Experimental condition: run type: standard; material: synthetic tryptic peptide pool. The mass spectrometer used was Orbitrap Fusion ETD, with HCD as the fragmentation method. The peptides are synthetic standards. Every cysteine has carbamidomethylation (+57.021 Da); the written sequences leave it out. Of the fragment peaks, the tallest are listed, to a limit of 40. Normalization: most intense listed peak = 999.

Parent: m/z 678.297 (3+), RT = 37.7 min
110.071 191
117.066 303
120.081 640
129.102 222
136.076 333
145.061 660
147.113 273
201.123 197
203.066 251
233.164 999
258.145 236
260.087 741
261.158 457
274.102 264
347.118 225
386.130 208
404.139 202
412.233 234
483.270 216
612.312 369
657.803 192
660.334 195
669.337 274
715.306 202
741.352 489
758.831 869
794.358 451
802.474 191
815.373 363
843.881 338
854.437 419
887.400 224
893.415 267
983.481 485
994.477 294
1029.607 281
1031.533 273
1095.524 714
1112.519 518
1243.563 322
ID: SGDSGISDAMEELEEAHQK
Assignment confidence: firm
Modifications: none | Elemental formula: C81H129N23O36S | Monoisotopic mass: 2031.8691 Da | Backbone bonds with an ion: 15 of 18
Identified fragments: y13²⁺ = 758.831; b3 = 260.087; b2 = 145.061; y9 = 1112.519; y6 = 741.352; y8 = 983.481; y7 = 854.437; y5 = 612.312; y14²⁺ = 815.373; y15²⁺ = 843.881; y10 = 1243.563; a2 = 117.066; y1 = 147.113; int(SDA) = 274.102; int(DS) = 203.066; y2-NH3 = 258.145; y3 = 412.233; b4 = 347.118; y16²⁺ = 887.400; y1-H2O = 129.102; y4 = 483.270; b5-H2O = 386.130; b5 = 404.139; int(IS) = 201.123; y11²⁺ = 657.803; Imm-H = 110.071